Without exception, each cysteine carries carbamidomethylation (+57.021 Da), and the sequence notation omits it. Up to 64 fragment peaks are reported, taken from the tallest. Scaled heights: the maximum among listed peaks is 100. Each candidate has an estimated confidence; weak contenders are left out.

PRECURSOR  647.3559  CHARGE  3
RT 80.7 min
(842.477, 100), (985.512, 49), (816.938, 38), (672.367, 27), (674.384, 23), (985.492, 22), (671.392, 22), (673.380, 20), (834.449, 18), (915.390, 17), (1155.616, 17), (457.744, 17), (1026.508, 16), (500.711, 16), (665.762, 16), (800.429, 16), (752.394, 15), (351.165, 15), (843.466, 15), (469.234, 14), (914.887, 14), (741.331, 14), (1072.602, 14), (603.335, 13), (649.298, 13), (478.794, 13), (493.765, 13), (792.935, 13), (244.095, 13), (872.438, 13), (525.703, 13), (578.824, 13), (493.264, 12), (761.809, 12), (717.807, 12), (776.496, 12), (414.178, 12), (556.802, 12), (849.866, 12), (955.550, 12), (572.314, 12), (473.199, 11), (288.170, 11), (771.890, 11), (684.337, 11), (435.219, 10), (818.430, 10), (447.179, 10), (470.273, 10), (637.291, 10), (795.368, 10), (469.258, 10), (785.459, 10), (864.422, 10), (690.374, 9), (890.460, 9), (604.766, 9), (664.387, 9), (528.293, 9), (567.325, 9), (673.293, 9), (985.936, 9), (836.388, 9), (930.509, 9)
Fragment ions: 672.367 y5, 785.459 y6, 842.477 y7, 955.550 y8, 572.314 b5, 671.392 b6, 800.429 b7, 457.744 b8^2+, 985.512 b9, 493.264 b9^2+, 1155.616 b11, 674.384 b13-18^2+, 493.765 b9^2+ iso1
Call: KILGCVENALGLPEWIK, 90%
PTMs: only the fixed ones | Calculated monoisotopic mass: 1939.0601 Da | Error: -7.3 ppm | Explained intensity: 33% | Cleavages seen: 8 of 16 | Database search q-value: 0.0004 | Measured neutral mass: 1939.046 Da

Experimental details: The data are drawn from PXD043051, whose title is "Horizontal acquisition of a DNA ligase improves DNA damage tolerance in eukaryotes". The specimen is from Adineta vaga. The sample: material: whole animal soluble protein extract. The proteins had been digested by trypsin. Analysis was carried out on timsTOF Pro.